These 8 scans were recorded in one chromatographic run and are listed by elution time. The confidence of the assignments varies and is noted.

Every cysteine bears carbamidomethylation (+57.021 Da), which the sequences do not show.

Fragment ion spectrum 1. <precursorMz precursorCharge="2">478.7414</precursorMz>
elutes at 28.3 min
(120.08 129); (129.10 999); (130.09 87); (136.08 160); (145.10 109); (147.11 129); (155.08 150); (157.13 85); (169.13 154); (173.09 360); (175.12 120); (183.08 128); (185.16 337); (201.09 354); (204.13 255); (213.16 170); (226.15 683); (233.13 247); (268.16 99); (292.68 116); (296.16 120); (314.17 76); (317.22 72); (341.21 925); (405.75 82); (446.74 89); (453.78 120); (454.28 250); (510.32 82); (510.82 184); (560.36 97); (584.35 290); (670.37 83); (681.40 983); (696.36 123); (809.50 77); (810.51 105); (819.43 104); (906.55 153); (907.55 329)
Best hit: M(+15.99)IESYIGK (90%)
Precursor neutral mass: 955.468 Da
Annotation:
mz,ion
129.10,y1-H2O
130.09,y1-NH3
136.08,immonium Y
147.11,y1
204.13,y2
233.13,a2
317.22,y3
446.74,p-CH4SO++
696.36,y6
Probable co-eluting peptide: EAIVLPKPPSKPR, 3+, precursor 477.96. Ions: y1 175.12, b2 201.09, b3 314.17, y5 584.35, y6 681.40, y7 809.50, y8 906.55

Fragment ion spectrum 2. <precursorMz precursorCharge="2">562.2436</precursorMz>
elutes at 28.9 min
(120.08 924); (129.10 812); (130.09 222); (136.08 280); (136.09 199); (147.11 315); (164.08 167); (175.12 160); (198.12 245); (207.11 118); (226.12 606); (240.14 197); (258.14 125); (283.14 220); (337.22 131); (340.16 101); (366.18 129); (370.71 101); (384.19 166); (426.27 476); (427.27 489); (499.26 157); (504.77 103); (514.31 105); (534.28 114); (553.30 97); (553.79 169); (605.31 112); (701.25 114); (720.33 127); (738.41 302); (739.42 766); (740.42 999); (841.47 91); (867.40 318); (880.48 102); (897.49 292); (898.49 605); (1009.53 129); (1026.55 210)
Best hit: FSEM(+15.99)MATYK (35%); else FSEMM(+15.99)ATYK (25%); else anything else (40%)
Localization is not certain.
Precursor neutral mass: 1122.473 Da
Annotation (top candidate):
mz,ion
120.08,immonium F
129.10,y1-H2O
130.09,y1-NH3
136.08,immonium Y
147.11,y1
207.11,a2

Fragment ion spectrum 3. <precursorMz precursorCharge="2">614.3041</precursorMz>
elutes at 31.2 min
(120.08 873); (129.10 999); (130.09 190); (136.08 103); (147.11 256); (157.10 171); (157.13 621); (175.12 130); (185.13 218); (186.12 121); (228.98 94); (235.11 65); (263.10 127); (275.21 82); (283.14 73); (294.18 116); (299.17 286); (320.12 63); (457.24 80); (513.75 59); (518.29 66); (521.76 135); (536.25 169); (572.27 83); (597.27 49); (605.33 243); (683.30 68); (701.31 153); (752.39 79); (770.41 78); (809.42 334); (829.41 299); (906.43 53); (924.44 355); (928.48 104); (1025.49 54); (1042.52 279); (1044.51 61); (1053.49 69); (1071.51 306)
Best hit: GVFDGFSGGEKK (99%)
Precursor neutral mass: 1226.594 Da
Annotation:
mz,ion
120.08,immonium F
129.10,a2
130.09,y1-NH3
147.11,y1
157.10,b2
235.11,internal-FS
263.10,internal-FD
275.21,y2
320.12,internal-FDG
518.29,y5
536.25,y10++
605.33,y6
752.39,y7
809.42,y8
906.43,y9-H2O
924.44,y9
1071.51,y10

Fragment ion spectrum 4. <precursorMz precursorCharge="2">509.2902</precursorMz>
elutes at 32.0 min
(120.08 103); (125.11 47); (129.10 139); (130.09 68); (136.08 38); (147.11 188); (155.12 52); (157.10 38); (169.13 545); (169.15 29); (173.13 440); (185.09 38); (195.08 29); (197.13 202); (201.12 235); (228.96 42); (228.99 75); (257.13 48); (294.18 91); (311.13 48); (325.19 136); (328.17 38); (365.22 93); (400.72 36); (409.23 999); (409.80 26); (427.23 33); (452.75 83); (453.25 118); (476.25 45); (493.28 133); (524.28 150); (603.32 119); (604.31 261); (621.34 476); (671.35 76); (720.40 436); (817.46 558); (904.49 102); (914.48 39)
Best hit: LSPVQQAFK (99%)
Precursor neutral mass: 1016.566 Da
Annotation:
mz,ion
120.08,immonium F
129.10,y1-H2O
130.09,y1-NH3
147.11,y1
157.10,internal-SP-CO
169.13,internal-PV-CO
173.13,a2
185.09,internal-SP
197.13,internal-PV
201.12,b2
257.13,internal-QQ
294.18,y2
325.19,internal-PVQ
365.22,y3
400.72,y7-NH3++
409.23,y7++
427.23,internal-VQQA
452.75,y8++
453.25,internal-PVQQ
476.25,y4-NH3
493.28,y4
524.28,internal-PVQQA
604.31,y5-NH3
621.34,y5
671.35,internal-PVQQAF
720.40,y6
817.46,y7
904.49,y8

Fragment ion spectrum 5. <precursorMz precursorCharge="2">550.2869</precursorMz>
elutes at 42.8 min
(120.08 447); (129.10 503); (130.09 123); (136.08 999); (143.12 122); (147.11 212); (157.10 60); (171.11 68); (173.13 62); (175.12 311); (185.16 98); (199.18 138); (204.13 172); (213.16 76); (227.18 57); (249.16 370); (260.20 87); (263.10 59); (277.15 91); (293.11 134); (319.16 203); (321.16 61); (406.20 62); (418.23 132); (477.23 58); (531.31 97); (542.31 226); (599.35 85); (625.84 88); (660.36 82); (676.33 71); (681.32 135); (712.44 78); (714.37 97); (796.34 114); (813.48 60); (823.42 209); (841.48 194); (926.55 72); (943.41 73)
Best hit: LYYEIVDGK (99%)
Precursor neutral mass: 1098.559 Da
Annotation:
mz,ion
129.10,y1-H2O
130.09,y1-NH3
136.08,immonium Y
147.11,y1
185.16,internal-IV-CO
204.13,y2
213.16,internal-IV
249.16,a2
277.15,b2
293.11,internal-YE
319.16,y3
406.20,internal-YEI
418.23,y4
531.31,y5
823.42,y7

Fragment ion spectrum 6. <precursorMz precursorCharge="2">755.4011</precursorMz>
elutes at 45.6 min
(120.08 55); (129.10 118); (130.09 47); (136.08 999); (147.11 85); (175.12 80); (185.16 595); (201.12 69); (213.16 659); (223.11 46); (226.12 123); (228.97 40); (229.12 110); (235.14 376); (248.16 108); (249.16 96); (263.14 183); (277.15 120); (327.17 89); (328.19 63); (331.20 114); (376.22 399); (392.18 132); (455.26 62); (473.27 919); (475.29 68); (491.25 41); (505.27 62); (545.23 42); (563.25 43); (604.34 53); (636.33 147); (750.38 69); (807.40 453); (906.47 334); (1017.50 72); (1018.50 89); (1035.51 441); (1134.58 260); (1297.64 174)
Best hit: VLYVEVGNYPQTK (99%)
Precursor neutral mass: 1508.788 Da
Annotation:
mz,ion
129.10,y1-H2O
130.09,y1-NH3
136.08,immonium Y
147.11,y1
185.16,a2
201.12,internal-VE-CO
213.16,b2
226.12,internal-PQ
229.12,internal-VE
235.14,internal-YV-CO
248.16,y2
249.16,internal-LY-CO
263.14,internal-YV
277.15,internal-LY
327.17,internal-PQT
328.19,internal-VEV
376.22,b3
392.18,internal-YVE
455.26,y4-H2O
473.27,y4
475.29,b4
491.25,internal-YVEV
505.27,internal-LYVE
604.34,b5
636.33,y5
750.38,y6
807.40,y7
906.47,y8
1017.50,y9-H2O
1018.50,y9-H2O isotope
1035.51,y9
1134.58,b10
1297.64,y11

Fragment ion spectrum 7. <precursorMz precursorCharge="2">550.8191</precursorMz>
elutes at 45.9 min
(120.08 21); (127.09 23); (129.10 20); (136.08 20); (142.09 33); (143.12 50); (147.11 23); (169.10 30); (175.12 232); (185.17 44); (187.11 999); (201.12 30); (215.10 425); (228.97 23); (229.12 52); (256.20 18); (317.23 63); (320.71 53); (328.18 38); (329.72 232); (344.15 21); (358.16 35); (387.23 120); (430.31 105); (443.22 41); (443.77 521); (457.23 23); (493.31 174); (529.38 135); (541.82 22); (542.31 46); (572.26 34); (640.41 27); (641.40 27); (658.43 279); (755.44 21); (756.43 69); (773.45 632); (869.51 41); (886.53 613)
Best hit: DLVDEIIKR (99%)
Precursor neutral mass: 1099.624 Da
Annotation:
mz,ion
175.12,y1
187.11,internal-VD-CO
201.12,a2
215.10,internal-VD
229.12,b2
320.71,y5-H2O++
328.18,b3
329.72,y5++
344.15,internal-VDE
358.16,internal-DEI
387.23,y6++
443.22,b4
457.23,internal-LVDE
493.31,y8++
529.38,y4
541.82,p-H2O++
542.31,p-NH3++
572.26,b5
640.41,y5-H2O
641.40,y5-NH3
658.43,y5
755.44,y6-H2O
756.43,y6-NH3
773.45,y6

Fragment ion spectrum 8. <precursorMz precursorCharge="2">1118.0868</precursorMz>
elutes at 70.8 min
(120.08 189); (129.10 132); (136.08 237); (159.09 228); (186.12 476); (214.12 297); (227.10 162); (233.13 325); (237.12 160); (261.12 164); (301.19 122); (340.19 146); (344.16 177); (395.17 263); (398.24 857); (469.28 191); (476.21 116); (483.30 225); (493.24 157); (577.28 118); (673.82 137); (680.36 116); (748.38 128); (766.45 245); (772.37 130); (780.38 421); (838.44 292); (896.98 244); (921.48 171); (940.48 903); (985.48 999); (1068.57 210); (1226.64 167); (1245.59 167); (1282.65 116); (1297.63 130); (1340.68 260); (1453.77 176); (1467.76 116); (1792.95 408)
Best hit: EPWLSINIQSSVDPTVAPPGK (90%)
Precursor neutral mass: 2234.159 Da
Annotation:
mz,ion
129.10,y1-H2O
159.09,immonium W
186.12,y2-H2O
227.10,b2
301.19,y3
395.17,b3-H2O
398.24,y4
469.28,y5
766.45,y8
1282.65,y13

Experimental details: Experimental condition: organism: Metallosphaera javensis and Candidatus Micrarchaeota ARM-1; material: whole cells; treatment: co-culture with symbiont ARM-1. Proteins were subjected to digestion with trypsin. Measured on Orbitrap Exploris 480 (HCD).